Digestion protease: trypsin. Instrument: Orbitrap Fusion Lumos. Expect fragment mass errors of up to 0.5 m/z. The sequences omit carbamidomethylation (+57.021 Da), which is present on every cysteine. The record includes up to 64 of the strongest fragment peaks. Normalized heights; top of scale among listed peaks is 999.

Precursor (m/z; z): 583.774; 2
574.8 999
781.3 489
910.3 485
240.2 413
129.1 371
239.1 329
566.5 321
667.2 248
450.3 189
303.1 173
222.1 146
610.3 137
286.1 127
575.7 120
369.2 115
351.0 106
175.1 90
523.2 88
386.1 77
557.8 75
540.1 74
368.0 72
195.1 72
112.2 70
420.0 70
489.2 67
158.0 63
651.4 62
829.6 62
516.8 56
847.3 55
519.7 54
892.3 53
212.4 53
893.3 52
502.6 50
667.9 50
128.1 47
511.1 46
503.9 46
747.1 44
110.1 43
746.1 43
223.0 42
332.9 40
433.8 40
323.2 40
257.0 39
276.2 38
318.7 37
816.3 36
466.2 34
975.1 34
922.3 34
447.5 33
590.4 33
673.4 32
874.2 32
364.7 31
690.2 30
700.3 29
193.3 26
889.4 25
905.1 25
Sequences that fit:
1) QKENGCFQR - 0.99
Chemical formula: C47H75N17O16S
Calculated monoisotopic mass: 1165.5298 Da
Explained intensity: 57%
Bond coverage: 8 of 8
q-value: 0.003
Precursor neutral mass: 1165.533 Da
Residues the ladder does not order: none
Assigned peaks: 574.8 precursor-H2O++, 781.3 y6, 910.3 y7, 240.2 b2-NH3, 239.1 b2-H2O, 667.2 y5, 450.3 y3, 303.1 y2, 610.3 y4, 286.1 y2-NH3, 369.2 b3-NH3, 175.1 y1, 158.0 y1-NH3, 847.3 b7-NH3, 519.7 y8++, 892.3 y7-H2O, 700.3 b6-NH3